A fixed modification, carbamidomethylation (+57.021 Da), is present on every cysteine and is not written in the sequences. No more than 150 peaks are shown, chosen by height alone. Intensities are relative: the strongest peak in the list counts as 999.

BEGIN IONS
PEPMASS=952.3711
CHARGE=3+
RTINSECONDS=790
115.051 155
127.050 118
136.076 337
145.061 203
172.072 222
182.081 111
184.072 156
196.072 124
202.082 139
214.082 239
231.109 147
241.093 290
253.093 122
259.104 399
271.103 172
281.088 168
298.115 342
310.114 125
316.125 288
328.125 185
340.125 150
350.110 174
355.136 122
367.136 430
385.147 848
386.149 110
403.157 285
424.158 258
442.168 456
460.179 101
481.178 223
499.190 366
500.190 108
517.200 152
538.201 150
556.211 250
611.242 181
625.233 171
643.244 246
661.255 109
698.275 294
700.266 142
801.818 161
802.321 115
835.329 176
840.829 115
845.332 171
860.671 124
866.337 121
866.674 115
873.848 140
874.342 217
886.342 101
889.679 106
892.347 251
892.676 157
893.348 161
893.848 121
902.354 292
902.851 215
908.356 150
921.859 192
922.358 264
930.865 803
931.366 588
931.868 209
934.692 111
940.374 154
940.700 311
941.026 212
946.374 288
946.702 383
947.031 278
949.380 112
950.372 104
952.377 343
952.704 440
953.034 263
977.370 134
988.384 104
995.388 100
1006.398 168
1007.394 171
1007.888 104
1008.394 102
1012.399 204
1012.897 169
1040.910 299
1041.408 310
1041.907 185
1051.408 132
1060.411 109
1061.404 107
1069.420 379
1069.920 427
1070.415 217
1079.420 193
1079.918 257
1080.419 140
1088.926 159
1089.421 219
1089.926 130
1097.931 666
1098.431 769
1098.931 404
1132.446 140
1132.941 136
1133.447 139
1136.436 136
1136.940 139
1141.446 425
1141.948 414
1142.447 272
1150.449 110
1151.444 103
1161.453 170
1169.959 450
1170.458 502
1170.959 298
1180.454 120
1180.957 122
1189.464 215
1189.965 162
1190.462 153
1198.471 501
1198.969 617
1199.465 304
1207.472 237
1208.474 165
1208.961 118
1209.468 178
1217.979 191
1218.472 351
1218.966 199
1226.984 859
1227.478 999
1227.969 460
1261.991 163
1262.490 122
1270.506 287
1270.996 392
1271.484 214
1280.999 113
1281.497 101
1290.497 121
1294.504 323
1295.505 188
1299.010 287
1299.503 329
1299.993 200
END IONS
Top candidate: GGGSGSGGGSGGGYGGGSGGGHSGGSGGGHSGGSGGNY
Match confidence: near certain, 99%
Next best: none close
Modifications: none; Chemical formula: C108H155N43O50; Theoretical neutral mass: 2854.0908 Da; Mass error: +0.2 ppm; Bonds covered: 27 of 37; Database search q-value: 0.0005; Residues the ladder does not order: G19-H22, G25-S26, G32-N37
Peak annotations: b2 115.05; int. GS-H2O 127.05; imm(Y) 136.08; int. GS 145.06; b3 172.07; y1 182.08; int. GGS-H2O 184.07; int. GGS 202.08; a4 231.11; b4-H2O 241.09; b4 259.10; b5-H2O 298.12; b5 316.13; b6-H2O 385.15; b6-H2O M+1 386.15; b6 403.16; b7-H2O 442.17; b7 460.18; b8-H2O 499.19; b8-H2O M+1 500.19; b8 517.20; b9-H2O 556.21; y7 611.24; b10-H2O 643.24; b10 661.26; y8 698.28; b11-H2O 700.27; y20²⁺ 801.82; y20²⁺ M+1 802.32; y9 835.33; y21²⁺ 845.33; y22²⁺ 873.85; y10-H2O 874.34; y10 892.35; y10 M+1 893.35; y23²⁺ 902.35; y23²⁺ M+1 902.85; y24-H2O²⁺ 921.86; y24-NH3²⁺ 922.36; y24²⁺ 930.87; y24²⁺ M+1 931.37; y24²⁺ M+2 931.87; p-H2O³⁺ 946.37; p-H2O³⁺ M+1 946.70; p-H2O³⁺ M+2 947.03; y11 949.38; p³⁺ 952.38; p³⁺ M+1 952.70; p³⁺ M+2 953.03; b14-H2O 977.37; y12-H2O 988.38; b14 995.39; y12 1006.40; y12 M+1 1007.39; y12 M+2 1008.39; y25²⁺ 1012.40; y25²⁺ M+1 1012.90; y26²⁺ 1040.91; y26²⁺ M+1 1041.41; y26²⁺ M+2 1041.91; y27-H2O²⁺ 1060.41; y27²⁺ 1069.42; y27²⁺ M+1 1069.92; y27²⁺ M+2 1070.42; b30²⁺ 1079.42; b30²⁺ M+1 1079.92; b30²⁺ M+2 1080.42; y28-H2O²⁺ 1088.93; y28-H2O²⁺ M+1 1089.42; y28-H2O²⁺ M+2 1089.93; y28²⁺ 1097.93; y28²⁺ M+1 1098.43; y28²⁺ M+2 1098.93; y14-H2O 1132.45; y14-H2O M+1 1133.45; y29²⁺ 1141.45; y29²⁺ M+1 1141.95; y29²⁺ M+2 1142.45; y14 1150.45; y14 M+1 1151.44; y30-NH3²⁺ 1161.45; y30²⁺ 1169.96; y30²⁺ M+1 1170.46; y30²⁺ M+2 1170.96; y15-H2O 1189.46; y15-H2O M+1 1190.46; y31²⁺ 1198.47; y31²⁺ M+1 1198.97; y31²⁺ M+2 1199.47; y15 1207.47; y15 M+1 1208.47; y15 M+2 1209.47; y32-H2O²⁺ 1217.98; y32-NH3²⁺ 1218.47; y32-NH3²⁺ M+1 1218.97; y32²⁺ 1226.98; y32²⁺ M+1 1227.48; y32²⁺ M+2 1227.97; y33-NH3²⁺ 1261.99; y33-NH3²⁺ M+1 1262.49; y33²⁺ 1270.51; y16 1294.50; y16 M+1 1295.51; y34²⁺ 1299.01; y34²⁺ M+1 1299.50

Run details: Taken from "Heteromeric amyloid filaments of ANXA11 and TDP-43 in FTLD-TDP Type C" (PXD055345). Biological source: Homo sapiens. Experimental condition: material: prefrontal cortex, sarkosyl-insoluble filament extract; clinical group: FTLD-TDP type C; extract: sarkosyl-insoluble, chymotrypsin digest; fraction: 1. Digest: chymotrypsin. The instrument was Q Exactive Plus, and the fragmentation method was HCD.